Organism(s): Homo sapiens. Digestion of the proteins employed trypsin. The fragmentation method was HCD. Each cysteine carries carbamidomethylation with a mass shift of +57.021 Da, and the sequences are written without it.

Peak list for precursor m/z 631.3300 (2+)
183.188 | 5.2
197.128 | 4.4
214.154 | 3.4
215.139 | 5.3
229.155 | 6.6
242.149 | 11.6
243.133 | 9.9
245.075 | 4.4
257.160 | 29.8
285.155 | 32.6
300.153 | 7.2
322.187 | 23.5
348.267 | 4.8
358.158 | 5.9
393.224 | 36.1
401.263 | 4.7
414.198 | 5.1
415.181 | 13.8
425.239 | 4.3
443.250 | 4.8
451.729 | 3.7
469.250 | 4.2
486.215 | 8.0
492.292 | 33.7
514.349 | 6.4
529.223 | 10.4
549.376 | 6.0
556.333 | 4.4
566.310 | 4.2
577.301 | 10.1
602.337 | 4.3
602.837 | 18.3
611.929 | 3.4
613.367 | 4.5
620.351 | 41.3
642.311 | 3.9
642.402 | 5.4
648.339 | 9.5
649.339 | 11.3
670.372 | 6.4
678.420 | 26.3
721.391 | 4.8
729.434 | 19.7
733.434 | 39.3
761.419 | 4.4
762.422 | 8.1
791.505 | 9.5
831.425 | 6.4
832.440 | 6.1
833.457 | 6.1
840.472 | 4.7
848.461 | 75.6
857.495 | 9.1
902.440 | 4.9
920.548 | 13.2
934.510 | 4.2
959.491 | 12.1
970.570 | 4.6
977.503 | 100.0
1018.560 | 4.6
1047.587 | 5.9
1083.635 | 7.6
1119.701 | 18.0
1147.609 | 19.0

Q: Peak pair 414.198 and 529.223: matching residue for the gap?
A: The separation is 115.025, consistent with aspartate (D) at residue mass 115.027.

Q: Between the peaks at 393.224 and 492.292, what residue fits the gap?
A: The step is 99.068; valine (V) has residue mass 99.068 and matches it.

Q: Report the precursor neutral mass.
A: Multiplying (m/z − 1.00728) by 2 gives a neutral mass of 1260.645 Da.

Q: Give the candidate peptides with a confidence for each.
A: [+43.0058]-AGLEDLQVAFR (0.99)

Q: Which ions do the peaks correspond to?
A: y2 at 322.19; y3 at 393.22; y4 at 492.29; y5 at 620.35; y6 at 733.43; y7 at 848.46; y8 at 977.50; y10 at 1147.61; b3 at 285.16; b4 at 414.20; b5 at 529.22; b6 at 642.31; y8-H2O at 959.49; a3 at 257.16; internal LQ-CO at 214.15; internal LE-CO at 215.14; internal LQ at 242.15; internal LE at 243.13; internal ED at 245.08; internal GLE at 300.15; internal LED at 358.16; internal GLED at 415.18

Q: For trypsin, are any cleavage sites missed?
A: None.

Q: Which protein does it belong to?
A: Calmodulin-like protein 5 (CALML5, Q9NZT1), residues 78 to 88.

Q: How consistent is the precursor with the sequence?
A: Computed m/z 631.3304, giving -0.6 ppm error.